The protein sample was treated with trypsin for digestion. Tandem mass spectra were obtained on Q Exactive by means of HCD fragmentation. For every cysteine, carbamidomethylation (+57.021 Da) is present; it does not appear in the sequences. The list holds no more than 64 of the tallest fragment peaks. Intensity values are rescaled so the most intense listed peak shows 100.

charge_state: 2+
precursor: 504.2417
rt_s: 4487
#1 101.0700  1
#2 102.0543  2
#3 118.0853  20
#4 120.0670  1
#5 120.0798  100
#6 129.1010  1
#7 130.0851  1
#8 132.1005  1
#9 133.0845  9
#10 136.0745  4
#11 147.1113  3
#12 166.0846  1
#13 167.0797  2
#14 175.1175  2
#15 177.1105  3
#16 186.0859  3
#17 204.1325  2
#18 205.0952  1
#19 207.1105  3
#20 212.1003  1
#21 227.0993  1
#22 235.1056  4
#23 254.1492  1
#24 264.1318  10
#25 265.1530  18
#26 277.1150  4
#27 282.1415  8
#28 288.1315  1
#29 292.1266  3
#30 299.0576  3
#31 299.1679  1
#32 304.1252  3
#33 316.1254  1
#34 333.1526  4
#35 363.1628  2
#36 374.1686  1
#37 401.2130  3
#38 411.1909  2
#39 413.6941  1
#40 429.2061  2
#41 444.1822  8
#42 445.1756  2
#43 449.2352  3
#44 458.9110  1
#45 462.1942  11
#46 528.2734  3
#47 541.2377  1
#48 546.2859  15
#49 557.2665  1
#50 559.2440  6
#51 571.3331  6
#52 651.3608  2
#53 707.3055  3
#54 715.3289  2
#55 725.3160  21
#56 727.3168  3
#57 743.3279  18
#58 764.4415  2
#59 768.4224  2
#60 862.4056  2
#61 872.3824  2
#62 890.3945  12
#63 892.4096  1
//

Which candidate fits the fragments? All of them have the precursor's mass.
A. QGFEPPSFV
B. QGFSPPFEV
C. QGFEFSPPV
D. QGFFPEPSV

A - QGFEPPSFV. Compare the matched b and y ions: 10 for A, 4 for B, 6 for C and 5 for D.

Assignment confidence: near certain
Fragment ions: 101.07 a1, 102.05 imm(E), 118.09 y1, 120.08 imm(F), 186.09 b2, 205.10 int(GF), 207.11 int(SF-CO), 227.10 int(EP), 235.11 int(SF), 264.13 int(PPS-H2O), 265.15 y2, 277.12 int(FE), 282.14 int(PPS), 316.13 b3-NH3, 333.15 b3, 374.17 int(FEP), 429.21 int(PPSF), 444.18 b4-H2O, 449.24 y4, 462.19 b4, 528.27 y5-H2O, 541.24 b5-H2O, 546.29 y5, 559.24 b5, 725.32 b7-H2O, 743.33 b7, 862.41 a8, 872.38 b8-H2O, 890.39 b8